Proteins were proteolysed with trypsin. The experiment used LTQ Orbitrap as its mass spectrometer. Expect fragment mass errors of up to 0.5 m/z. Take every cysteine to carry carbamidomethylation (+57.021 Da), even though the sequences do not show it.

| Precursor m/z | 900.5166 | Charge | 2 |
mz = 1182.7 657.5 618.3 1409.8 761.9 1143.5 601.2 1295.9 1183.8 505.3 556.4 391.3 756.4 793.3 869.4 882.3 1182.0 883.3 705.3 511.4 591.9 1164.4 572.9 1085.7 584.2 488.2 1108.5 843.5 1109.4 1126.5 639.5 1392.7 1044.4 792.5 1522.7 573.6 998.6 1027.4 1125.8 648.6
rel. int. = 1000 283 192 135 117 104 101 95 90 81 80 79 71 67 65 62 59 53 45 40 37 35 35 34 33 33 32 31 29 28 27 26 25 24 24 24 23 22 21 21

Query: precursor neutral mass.
That works out to 1799.019 Da: (m/z − 1.00728) × 2.

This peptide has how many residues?
The peptide is 16 residues long.

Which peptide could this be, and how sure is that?
NYLNLPSEIVPATLKK
Confidence: very high

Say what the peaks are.
657.5	y6
756.4	y7
869.4	y8
998.6	y9
1085.7	y10
1182.7	y11
591.9	y11++
1295.9	y12
648.6	y12++
1409.8	y13
705.3	y13++
1522.7	y14
761.9	y14++
843.5	y15++
391.3	b3
505.3	b4
618.3	b5
1044.4	b9
1143.5	b10
1392.7	y13-NH3
488.2	b4-NH3
601.2	b5-NH3
1027.4	b9-NH3
1126.5	b10-NH3
1183.8	y11 M+1

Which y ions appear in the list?
y6, y7, y8, y9, y10, y11, y12, y13, y14 and y15.

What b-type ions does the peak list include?
b3, b4, b5, b9 and b10.

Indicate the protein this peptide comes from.
Small ribosomal subunit protein eS10z (RPS10-1, P0DKK8), residues 78 to 93.

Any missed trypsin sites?
Missed sites: 1, after K15.